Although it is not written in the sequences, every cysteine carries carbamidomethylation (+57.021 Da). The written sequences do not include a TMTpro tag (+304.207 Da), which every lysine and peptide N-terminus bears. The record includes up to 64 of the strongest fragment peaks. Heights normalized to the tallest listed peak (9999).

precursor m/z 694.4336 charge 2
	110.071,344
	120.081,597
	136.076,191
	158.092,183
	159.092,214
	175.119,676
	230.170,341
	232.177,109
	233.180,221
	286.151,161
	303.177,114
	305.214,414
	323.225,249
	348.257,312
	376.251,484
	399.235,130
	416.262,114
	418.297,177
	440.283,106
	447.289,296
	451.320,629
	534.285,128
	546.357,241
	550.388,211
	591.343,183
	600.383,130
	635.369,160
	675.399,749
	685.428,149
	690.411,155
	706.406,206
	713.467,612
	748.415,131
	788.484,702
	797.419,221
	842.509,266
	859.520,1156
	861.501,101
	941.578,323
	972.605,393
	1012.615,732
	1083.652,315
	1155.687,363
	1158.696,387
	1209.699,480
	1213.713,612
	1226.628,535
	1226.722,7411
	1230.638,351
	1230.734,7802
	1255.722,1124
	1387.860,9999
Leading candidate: AAVELALLGAR, probability 99%
Mods: only the fixed ones
Elemental formula: C56[13C]7H111N15[15N]2O17
Share of listed intensity explained: 43%
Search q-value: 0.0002
Protein: [F-actin]-monooxygenase MICAL1 (Mical1, D3ZBP4)
Species: Rattus norvegicus
Neutral mass: 1386.853 Da
Fragment matches: 1387.860: parent, 859.520: b6, 675.399: b4, 1012.615: y10, 788.484: b5, 175.119: y1, 713.467: y7, 376.251: b1, 305.214: intact tag, 972.605: b7, 941.578: y9, 348.257: a1, 447.289: b2, 842.509: y8, 546.357: b3, 158.092: y1-NH3, 286.151: y3-NH3, 685.428: parent-H2O++, 399.235: y4-NH3, 600.383: y6, 416.262: y4, 303.177: y3

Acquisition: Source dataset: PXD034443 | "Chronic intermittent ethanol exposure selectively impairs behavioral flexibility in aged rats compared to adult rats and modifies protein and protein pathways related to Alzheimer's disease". The sample derives from Rattus norvegicus. The sample was digested using trypsin. The spectra were recorded on Q Exactive HF.